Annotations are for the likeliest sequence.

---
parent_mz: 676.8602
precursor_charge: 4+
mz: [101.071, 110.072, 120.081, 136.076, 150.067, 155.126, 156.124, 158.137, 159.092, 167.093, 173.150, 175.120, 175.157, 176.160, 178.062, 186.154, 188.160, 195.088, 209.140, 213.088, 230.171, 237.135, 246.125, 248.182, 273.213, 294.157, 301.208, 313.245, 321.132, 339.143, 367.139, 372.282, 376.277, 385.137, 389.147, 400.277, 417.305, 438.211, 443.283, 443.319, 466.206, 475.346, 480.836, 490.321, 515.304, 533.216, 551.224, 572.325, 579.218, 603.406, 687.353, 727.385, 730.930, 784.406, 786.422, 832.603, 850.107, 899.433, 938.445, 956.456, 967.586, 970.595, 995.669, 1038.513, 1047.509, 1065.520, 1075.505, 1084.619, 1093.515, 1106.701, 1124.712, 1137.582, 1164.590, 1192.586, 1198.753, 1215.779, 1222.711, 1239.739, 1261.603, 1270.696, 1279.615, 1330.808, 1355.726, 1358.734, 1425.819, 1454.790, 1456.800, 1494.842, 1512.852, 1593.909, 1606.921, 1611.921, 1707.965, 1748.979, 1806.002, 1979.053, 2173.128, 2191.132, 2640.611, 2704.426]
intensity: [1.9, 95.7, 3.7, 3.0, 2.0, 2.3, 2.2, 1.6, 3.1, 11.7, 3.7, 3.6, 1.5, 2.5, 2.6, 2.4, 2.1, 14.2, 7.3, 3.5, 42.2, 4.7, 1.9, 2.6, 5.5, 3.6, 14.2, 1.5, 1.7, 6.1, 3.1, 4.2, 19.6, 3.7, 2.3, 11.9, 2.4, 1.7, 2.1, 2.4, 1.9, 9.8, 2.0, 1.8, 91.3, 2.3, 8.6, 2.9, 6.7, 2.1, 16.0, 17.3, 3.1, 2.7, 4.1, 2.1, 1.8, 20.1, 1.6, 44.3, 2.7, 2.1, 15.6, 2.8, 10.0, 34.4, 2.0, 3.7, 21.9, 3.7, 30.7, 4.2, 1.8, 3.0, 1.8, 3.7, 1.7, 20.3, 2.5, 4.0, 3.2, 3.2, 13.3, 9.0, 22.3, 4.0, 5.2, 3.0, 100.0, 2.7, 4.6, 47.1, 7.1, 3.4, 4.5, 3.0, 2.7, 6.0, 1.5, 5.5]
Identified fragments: 110.072: imm(H), 136.076: imm(Y), 159.092: imm(W), 167.093: GH-28 internal, 195.088: GH internal, 209.140: HV-28 internal, 213.088: DP internal, 230.171: whole tag, 237.135: HV internal, 273.213: a1, 294.157: GHV internal, 301.208: b1, 367.139: GDGH internal, 372.282: a2, 376.277: y1, 385.137: DPDG internal, 389.147: SWD internal, 400.277: b2, 475.346: y2, 515.304: b3, 579.218: PDGDGH internal, 727.385: b5, 784.406: b6, 832.603: y3, 899.433: b7, 938.445: b8-18, 956.456: b8, 995.669: y4, 1065.520: a9, 1075.505: b9-18, 1093.515: b9, 1106.701: y5-18, 1124.712: y5, 1164.590: a10, 1192.586: b10, 1222.711: y6-17, 1239.739: y6, 1261.603: b11-18, 1279.615: b11, 1425.819: y7, 1494.842: y8-18, 1512.852: y8, 1593.909: y9-18, 1611.921: y9, 1748.979: y10, 1806.002: y11, 2704.426: precursor
Possible sequences:
  (+229.16)-AVDPDGDGHVSWDEYK(+229.16)VK(+229.16) (very high, 99%)
Chemical formula: C113[13C]12H189N26[15N]3O37; Calculated mass: 2703.4113 Da; Share of listed intensity explained: 80%; Backbone bonds with an ion: 16 of 17; Precursor neutral mass: 2703.412 Da; Stretches of unproven order: P4-D5

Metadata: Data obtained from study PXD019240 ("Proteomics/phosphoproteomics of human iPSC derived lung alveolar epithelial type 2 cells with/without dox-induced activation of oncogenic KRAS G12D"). The specimen is from Homo sapiens. Experimental condition: strain: iPSC line with NKX2-1 GFP and SFTPC tdTomato reporters; material: iPSC-derived alveolar epithelial type 2 cells; genotype: doxycycline-inducible KRAS G12D in AAVS1; extract: whole proteome; tmt mix: doxycycline vs vehicle. Peptides were produced with trypsin as the protease. Run on Q Exactive HF-X. Peaks come from MaxQuant's processed lists, in which most multiply charged fragments are given as 1+.